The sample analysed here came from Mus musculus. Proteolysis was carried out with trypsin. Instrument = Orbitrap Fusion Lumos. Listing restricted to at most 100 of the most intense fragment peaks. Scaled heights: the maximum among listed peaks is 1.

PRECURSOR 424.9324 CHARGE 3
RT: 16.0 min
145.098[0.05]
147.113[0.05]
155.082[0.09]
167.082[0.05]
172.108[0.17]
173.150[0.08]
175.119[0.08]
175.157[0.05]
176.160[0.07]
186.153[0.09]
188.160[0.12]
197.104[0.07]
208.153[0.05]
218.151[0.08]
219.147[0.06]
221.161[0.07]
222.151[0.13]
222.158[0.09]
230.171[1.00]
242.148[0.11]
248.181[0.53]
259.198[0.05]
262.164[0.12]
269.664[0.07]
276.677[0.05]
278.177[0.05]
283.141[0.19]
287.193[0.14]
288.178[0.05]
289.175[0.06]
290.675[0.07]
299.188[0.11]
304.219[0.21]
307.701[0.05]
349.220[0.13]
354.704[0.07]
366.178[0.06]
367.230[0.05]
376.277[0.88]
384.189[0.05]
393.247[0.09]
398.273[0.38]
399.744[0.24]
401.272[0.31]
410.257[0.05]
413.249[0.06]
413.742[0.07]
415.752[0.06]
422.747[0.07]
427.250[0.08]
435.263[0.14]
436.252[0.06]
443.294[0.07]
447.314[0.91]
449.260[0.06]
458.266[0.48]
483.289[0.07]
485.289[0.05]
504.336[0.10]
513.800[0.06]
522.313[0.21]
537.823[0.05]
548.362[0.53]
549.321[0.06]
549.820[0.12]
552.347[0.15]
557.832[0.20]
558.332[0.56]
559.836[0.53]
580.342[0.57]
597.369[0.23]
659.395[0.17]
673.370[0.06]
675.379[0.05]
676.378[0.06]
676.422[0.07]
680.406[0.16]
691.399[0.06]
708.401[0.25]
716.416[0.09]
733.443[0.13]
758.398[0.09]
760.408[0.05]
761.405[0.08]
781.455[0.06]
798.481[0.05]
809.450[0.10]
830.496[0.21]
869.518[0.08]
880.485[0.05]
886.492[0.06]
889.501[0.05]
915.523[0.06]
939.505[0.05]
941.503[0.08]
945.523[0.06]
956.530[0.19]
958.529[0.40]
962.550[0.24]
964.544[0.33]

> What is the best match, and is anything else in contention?
(tmt)-GRPGQTAK(tmt)
Chance of being right: 0.99
Alternative assignments: nothing close

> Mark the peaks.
{"b2^2+": 222.15, "intact tag": 230.17, "a1": 259.20, "b3-NH3^2+": 262.16, "internal-PGQ": 283.14, "b1": 287.19, "b4-NH3^2+": 290.68, "b4^2+": 299.19, "b5-NH3^2+": 354.70, "y1": 376.28, "internal-PGQT": 384.19, "b6^2+": 413.74, "y6^2+": 415.75, "b2": 443.29, "y2": 447.31, "b7^2+": 449.26, "y7-NH3^2+": 485.29, "y3": 548.36, "b4-NH3": 580.34, "b4": 597.37, "y4-NH3": 659.40, "y4": 676.42, "b5-NH3": 708.40, "y5-NH3": 716.42, "y5": 733.44, "b6-NH3": 809.45, "y6": 830.50, "b7-NH3": 880.49}

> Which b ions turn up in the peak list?
b1, b2, b4, b6 and b7.